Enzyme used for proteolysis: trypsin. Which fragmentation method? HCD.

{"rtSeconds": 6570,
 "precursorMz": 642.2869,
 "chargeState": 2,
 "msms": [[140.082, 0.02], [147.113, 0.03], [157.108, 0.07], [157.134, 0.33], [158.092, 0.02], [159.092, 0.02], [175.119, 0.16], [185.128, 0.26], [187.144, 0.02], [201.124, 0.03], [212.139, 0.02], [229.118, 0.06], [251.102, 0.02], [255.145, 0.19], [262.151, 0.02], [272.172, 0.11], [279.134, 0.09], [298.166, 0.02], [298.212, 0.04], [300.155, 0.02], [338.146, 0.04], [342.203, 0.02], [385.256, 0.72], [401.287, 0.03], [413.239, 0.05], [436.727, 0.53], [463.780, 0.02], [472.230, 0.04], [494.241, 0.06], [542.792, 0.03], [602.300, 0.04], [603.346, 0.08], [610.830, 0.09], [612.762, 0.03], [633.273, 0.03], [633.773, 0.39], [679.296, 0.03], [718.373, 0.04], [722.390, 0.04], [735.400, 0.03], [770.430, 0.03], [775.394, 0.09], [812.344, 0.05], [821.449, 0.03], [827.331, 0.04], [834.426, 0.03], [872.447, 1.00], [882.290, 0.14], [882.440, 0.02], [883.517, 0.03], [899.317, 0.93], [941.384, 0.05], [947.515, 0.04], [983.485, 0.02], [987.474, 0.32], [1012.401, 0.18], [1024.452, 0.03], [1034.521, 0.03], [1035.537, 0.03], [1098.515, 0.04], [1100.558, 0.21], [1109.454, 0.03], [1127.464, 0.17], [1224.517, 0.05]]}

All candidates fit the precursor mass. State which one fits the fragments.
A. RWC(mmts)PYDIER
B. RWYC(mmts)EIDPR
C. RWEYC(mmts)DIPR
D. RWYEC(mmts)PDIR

Pick C, RWEYC(mmts)DIPR.

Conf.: 99%
Fragment matches: 157.11 (y1-H2O) | 158.09 (y1-NH3) | 159.09 (Imm-W) | 175.12 (y1) | 201.12 (int. DI-CO) | 229.12 (int. DI) | 255.15 (y2-NH3) | 272.17 (y2) | 385.26 (y3) | 472.23 (b3) | 633.77 (prec-NH3²⁺) | 812.34 (y6) | 882.29 (b6-NH3) | 899.32 (b6) | 941.38 (y7) | 1012.40 (b7) | 1109.45 (b8) | 1127.46 (y8)